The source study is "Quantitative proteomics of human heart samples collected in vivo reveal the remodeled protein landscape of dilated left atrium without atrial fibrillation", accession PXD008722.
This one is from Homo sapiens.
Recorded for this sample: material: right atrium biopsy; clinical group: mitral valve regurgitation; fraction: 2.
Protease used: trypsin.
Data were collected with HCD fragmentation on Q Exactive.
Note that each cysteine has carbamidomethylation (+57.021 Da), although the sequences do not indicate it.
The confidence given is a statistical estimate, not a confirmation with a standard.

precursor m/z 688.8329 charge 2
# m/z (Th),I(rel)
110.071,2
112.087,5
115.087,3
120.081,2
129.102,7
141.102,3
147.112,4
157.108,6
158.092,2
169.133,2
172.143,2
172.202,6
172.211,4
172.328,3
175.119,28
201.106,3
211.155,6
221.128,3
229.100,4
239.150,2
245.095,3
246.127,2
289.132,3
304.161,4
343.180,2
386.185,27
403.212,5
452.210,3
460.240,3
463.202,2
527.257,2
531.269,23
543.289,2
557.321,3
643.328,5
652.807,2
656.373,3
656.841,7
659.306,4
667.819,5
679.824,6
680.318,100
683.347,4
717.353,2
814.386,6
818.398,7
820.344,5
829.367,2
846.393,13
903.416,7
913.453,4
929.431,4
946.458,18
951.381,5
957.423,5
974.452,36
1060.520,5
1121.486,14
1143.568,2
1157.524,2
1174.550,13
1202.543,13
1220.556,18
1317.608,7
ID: RVGLMCEGAPMR [99%]
Mods: only the fixed ones | Elemental formula: C55H97N19O16S3 | Calculated mass: 1375.6523 Da | Precursor error: -0.8 ppm | Explained intensity: 75% | Bond coverage: 9 of 11 | From protein: Aminomethyltransferase, mitochondrial (AMT, P48728)
Peak labels: 112.087: immonium R-NH3, 157.108: y1-H2O, 158.092: y1-NH3, 175.119: y1, 201.106: internal PM-CO, 229.100: internal PM, 239.150: b2-NH3, 289.132: y2-NH3, 386.185: y3-NH3, 403.212: y3, 452.210: b8^2, 531.269: y5, 557.321: b5, 679.824: parent-H2O^2, 680.318: parent-NH3^2, 717.353: b6, 818.398: a7, 820.344: y7, 829.367: b7-NH3, 846.393: b7, 903.416: b8, 946.458: a9, 951.381: y8, 957.423: b9-NH3, 974.452: b9, 1121.486: y10, 1174.550: a11, 1202.543: b11, 1220.556: y11